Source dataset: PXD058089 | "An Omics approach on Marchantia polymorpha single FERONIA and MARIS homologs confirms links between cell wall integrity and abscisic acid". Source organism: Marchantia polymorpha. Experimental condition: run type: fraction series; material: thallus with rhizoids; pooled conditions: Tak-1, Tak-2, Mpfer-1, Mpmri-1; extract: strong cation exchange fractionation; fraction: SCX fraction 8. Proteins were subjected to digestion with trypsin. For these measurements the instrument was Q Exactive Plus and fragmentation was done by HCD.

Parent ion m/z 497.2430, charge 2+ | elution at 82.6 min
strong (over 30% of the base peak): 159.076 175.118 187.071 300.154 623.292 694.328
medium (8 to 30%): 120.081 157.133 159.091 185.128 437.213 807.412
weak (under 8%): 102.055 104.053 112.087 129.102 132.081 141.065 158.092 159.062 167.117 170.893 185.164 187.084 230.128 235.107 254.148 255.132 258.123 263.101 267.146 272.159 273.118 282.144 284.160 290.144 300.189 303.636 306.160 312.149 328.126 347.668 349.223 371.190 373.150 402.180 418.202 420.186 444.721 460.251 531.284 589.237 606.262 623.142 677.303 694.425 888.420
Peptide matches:
* DALAWFDR 99%
Precursor error: -0.1 ppm; Matched intensity: 91%; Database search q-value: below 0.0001; Neutral mass: 992.471 Da; Residues whose order the peaks leave open: D1-A2
Marked peaks:
y1+	175.12
y2+	290.14
y3+	437.21
y4+	623.29
y4++	312.15
y5+	694.33
y5++	347.67
y6+	807.41
b2+	187.07
b3+	300.15
b4+	371.19
y1-NH3+	158.09
y2-NH3+	273.12
y3-NH3+	420.19
y4-NH3+	606.26
y4-NH3++	303.64
y5-NH3+	677.30
b3-H2O+	282.14
a2+	159.08
a3+	272.16
int AL-CO	157.13
int AL	185.13
int AW-CO	230.13
int FD-CO	235.11
int AW	258.12
int FD	263.10
imm(R-NH3)	112.09
imm(F)	120.08
imm(W)	159.09